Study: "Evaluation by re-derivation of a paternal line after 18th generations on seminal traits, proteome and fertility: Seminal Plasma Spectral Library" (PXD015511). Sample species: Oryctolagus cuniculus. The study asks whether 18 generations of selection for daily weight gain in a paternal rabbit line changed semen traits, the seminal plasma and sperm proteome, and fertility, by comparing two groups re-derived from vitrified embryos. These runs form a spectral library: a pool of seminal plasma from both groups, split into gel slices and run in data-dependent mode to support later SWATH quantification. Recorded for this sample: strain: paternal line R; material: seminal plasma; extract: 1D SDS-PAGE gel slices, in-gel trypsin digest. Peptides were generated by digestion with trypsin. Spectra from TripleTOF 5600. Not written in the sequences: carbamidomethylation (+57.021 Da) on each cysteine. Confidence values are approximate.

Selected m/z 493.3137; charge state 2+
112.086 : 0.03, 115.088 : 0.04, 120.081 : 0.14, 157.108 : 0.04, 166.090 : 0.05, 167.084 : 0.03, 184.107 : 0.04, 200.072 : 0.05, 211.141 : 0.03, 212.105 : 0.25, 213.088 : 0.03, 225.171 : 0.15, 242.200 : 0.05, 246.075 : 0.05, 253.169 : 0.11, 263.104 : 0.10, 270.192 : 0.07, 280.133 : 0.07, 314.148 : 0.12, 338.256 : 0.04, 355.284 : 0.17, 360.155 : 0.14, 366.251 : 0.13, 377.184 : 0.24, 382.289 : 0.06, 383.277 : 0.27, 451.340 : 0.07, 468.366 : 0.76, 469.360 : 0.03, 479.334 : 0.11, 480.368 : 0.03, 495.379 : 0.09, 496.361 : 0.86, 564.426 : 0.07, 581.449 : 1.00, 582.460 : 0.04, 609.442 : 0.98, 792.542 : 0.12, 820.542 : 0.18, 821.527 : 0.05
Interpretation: RLLLIPNF
Confidence in the match: firm, 99%
Modified residues: none
Error: +0.8 ppm
Intensity explained: 84%
Backbone bonds with an ion: 6 of 7
Species: Oryctolagus cuniculus
Observed mass: 984.613 Da
Peak assignments: immonium R-17 = 112.086, immonium F = 120.081, int(PN-28) = 184.107, int(PN) = 212.105, a2 = 242.200, b2-17 = 253.169, y2-17 = 263.104, b2 = 270.192, y2 = 280.133, a3 = 355.284, y3-17 = 360.155, b3-17 = 366.251, y3 = 377.184, b3 = 383.277, a4 = 468.366, b4-17 = 479.334, b4 = 496.361, a5 = 581.449, b5 = 609.442, a7 = 792.542, b7 = 820.542